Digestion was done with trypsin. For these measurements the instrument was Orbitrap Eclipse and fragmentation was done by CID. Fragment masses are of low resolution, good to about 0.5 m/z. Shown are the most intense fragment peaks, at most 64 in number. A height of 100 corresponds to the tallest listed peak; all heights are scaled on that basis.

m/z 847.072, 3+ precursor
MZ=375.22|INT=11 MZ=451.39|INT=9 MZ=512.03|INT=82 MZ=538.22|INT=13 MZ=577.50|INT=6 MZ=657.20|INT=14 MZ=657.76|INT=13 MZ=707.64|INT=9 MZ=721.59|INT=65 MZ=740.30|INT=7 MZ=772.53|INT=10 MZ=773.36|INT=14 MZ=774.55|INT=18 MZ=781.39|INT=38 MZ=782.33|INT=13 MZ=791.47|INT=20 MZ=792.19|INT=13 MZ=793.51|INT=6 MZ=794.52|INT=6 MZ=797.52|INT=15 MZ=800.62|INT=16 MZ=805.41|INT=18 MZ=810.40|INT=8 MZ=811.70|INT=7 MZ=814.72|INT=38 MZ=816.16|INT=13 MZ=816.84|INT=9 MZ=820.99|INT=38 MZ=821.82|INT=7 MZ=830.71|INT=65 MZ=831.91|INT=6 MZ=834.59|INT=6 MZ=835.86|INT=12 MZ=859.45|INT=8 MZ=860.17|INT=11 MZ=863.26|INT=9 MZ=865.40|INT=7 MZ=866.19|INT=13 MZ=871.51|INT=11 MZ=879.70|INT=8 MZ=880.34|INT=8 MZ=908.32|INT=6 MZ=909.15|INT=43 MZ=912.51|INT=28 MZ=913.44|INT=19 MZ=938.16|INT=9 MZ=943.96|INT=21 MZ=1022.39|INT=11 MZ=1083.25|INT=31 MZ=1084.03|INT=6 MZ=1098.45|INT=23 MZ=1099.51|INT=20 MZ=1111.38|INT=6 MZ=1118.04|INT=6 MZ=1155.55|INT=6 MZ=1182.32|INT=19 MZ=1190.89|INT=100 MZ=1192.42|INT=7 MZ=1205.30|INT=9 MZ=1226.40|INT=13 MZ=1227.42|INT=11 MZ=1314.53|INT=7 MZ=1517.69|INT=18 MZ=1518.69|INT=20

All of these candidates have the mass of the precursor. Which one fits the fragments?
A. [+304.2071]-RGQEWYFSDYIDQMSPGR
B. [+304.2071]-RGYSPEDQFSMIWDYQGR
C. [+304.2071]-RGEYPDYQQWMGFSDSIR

[+304.2071]-RGEYPDYQQWMGFSDSIR, option C. Matches among the b and y ions: 0 for A, 3 for B and 18 for C.

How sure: 0.99
Fragment assignments:
375.22 → y3
512.03 → b6 2+
577.50 → y5
657.20 → b8 2+
721.59 → b9 2+
781.39 → y7
782.33 → y7 13C
793.51 → b4-NH3
805.41 → b10-H2O 2+
810.40 → b4
814.72 → b10 2+
816.84 → y13 2+
865.40 → y14 2+
880.34 → b11 2+
908.32 → b12 2+
912.51 → y8
913.44 → y8 13C
938.16 → y15-H2O 2+
1022.39 → b6
1083.25 → b15 2+
1098.45 → y9
1099.51 → y9 13C
1226.40 → y10
1227.42 → y10 13C
1517.69 → y12
1518.69 → y12 13C